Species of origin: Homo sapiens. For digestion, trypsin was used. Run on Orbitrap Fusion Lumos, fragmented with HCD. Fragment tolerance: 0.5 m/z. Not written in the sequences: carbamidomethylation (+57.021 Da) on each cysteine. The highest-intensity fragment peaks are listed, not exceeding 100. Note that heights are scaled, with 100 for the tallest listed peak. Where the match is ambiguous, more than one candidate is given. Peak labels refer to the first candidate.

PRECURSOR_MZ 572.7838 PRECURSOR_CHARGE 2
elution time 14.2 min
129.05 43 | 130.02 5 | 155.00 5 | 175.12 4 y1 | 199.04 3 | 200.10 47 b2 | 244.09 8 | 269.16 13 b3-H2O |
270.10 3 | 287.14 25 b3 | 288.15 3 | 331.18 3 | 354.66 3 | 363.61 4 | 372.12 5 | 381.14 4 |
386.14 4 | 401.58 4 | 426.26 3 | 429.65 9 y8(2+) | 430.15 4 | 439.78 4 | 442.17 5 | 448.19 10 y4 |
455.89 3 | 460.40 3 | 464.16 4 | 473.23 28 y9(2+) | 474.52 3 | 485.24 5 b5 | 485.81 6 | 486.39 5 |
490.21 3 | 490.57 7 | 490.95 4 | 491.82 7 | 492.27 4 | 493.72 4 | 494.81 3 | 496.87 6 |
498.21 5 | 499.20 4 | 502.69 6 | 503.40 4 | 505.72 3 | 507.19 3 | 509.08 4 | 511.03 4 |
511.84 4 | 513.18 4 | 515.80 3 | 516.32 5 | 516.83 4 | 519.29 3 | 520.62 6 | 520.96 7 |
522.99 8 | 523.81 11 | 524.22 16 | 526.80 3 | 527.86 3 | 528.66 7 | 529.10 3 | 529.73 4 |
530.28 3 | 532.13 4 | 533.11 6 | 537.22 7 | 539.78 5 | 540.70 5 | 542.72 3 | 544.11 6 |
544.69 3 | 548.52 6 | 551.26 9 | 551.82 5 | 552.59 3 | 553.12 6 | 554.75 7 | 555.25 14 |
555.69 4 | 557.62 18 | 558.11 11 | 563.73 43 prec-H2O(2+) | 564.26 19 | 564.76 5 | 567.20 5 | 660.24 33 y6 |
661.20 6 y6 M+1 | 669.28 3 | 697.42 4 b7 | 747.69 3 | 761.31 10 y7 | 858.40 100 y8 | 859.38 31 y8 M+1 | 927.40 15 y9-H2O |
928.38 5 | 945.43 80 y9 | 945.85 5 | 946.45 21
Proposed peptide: AKSPTPDGSER
Match probability: 0.99
Alternatives: none close
Mods: none
Molecular formula: C46H77N15O19
Calculated mass: 1143.5520 Da